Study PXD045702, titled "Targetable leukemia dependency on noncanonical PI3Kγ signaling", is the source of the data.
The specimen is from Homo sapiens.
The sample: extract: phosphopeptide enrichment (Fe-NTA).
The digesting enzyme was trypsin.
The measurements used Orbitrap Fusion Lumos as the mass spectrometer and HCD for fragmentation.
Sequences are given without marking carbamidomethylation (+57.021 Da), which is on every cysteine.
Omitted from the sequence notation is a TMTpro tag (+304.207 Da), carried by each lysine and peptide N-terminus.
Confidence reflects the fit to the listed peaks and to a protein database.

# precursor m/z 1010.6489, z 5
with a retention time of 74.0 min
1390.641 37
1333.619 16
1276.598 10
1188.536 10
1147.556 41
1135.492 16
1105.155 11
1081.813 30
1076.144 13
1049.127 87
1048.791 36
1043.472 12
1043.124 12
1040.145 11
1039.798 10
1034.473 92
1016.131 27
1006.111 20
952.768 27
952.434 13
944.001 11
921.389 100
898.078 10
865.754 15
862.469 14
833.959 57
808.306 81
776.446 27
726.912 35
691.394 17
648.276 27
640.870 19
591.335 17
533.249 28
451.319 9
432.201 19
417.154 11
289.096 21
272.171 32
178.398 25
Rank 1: KGEEEVTAVDGYET(ph)DHQDYCEVCQQGGEIILCDTCPR
Probability correct: 80%
Also possible: KGEEEVTAVDGYETDHQDY(ph)CEVCQQGGEIILCDTCPR (15%)
Source protein: Chromodomain-helicase-DNA-binding protein 4 (CHD4, Q14839)
Observed mass: 5048.208 Da
Fragment annotation (best match): 921.389 = y7+, 1034.473 = y8+, 1049.127 = b21+++ isotope, 808.306 = y6+, 833.959 = b10++, 1147.556 = y9+, 1390.641 = y12+, 1048.791 = b21+++, 726.912 = b8++, 272.171 = y2+, 1081.813 = b22+++, 533.249 = y4+, 776.446 = b9++, 648.276 = y5+, 952.768 = b19+++ isotope, 289.096 = int(CQ), 640.870 = b6++, 432.201 = y3+, 691.394 = b7++, 591.335 = b5++, 1333.619 = y11+, 862.469 = b11++, 952.434 = b19+++, 944.001 = b12++, 417.154 = int(CQQ), 898.078 = b18+++, 1276.598 = y10+